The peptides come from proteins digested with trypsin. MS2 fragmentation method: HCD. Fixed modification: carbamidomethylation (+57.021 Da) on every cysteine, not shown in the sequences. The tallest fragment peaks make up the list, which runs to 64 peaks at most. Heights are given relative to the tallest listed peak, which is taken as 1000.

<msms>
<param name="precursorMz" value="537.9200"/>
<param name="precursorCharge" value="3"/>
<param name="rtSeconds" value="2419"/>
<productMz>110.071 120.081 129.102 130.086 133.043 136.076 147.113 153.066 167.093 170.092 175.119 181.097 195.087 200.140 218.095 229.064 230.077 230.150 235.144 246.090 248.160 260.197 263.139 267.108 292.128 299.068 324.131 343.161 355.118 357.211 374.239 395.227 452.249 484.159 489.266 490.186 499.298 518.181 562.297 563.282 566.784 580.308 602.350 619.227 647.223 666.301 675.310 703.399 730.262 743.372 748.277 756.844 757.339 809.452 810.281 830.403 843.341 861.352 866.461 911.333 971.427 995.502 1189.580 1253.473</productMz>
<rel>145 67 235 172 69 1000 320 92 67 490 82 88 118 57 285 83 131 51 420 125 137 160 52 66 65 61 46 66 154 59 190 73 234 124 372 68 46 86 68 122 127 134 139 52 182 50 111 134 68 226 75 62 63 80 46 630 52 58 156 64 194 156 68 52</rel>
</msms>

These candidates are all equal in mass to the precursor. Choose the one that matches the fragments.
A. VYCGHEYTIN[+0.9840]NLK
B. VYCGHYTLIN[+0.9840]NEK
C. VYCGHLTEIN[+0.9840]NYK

Choice A (VYCGHEYTIN[+0.9840]NLK). Matches among the b and y ions: 13 for A, 7 for B and 7 for C.

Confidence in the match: 0.98
What each peak is:
147.113 y1
260.197 y2
374.239 y3
489.266 y4
602.350 y5
703.399 y6
866.461 y7
995.502 y8
566.784 y9(2+)
1189.580 y10
675.310 y11(2+)
756.844 y12(2+)
263.139 b2
129.102 y1-H2O
130.086 y1-NH3
357.211 y3-NH3
666.301 y11-H2O(2+)
235.144 a2
167.093 internal GH-CO
195.087 internal GH
230.077 internal N[+0.9840]N
267.108 internal HE
324.131 internal GHE
343.161 internal IN[+0.9840]N
355.118 internal CGH
484.159 internal CGHE
518.181 internal YCGH
110.071 imm H
133.043 imm C(cam)
136.076 imm Y
757.339 y12(2+) 13C